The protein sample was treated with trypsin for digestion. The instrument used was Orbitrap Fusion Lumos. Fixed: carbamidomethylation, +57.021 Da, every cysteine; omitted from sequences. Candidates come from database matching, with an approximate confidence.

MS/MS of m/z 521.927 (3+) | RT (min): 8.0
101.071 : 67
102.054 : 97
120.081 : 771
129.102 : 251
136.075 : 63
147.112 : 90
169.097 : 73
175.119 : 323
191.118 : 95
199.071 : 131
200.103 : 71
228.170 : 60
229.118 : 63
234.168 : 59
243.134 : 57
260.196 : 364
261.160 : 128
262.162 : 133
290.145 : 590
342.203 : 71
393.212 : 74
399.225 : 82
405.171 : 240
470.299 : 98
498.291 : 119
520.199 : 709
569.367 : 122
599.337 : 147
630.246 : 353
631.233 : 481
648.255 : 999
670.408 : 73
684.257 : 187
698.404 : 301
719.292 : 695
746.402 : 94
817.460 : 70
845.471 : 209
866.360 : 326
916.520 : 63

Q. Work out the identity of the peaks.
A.
y1 +R	175.119
y2 +D	290.145
y3 +D	405.171
y4 +D	520.199
y5 +Q	648.255
y6 +A	719.292
y7 +F	866.360
b2 +VK	228.170
b4 +EL	470.299
b5 +V	569.367
b6 +E	698.404
b7 +F	845.471
b8 +A	916.520
y5-H2O	630.246
y5-NH3	631.233
a6	670.408
internal AQ	200.103
internal VE	229.118
internal EL	243.134
internal ELV	342.203
imm(Q)	101.071
imm(E)	102.054
imm(F)	120.081

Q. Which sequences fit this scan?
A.
1. VKELVEFAQDDDR (prob. 99%)

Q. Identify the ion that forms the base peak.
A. That peak, m/z 648.255, is y5: the last 5 residues (QDDDR), charge 1+.

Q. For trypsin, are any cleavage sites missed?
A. It contains 1, located after K2.